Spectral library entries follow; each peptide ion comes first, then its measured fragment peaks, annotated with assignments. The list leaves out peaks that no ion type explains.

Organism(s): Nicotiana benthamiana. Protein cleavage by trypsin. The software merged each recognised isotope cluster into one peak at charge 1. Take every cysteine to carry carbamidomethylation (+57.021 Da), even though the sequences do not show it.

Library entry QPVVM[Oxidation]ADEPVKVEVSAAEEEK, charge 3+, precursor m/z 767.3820
129.102 0.56 (y1-H2O)
147.113 0.12 (y1)
209.092 0.10 (b2-NH3)
276.155 0.12 (y2)
407.228 0.25 (b4-NH3)
424.256 0.12 (b4)
554.263 0.20 (b5-NH3)
676.314 0.10 (y6)
862.414 0.32 (y8)
991.456 0.44 (y9)
1064.506 0.35 (b10-H2O)
1090.527 0.56 (y10)
1218.620 0.44 (y11)
1291.670 0.15 (b12-H2O)
1414.741 0.37 (y13)
1420.708 0.11 (b13-H2O)
1543.783 0.29 (y14)
1658.814 0.26 (y15)
1729.847 0.87 (y16)
1812.883 0.30 (y17-CH4SO)
1876.882 1.00 (y17)
1911.955 0.18 (y18-CH4SO)
1975.951 0.54 (y18)
2011.019 0.10 (y19-CH4SO)
2075.017 0.26 (y19)
2172.072 0.11 (y20)
Est. probability: 99%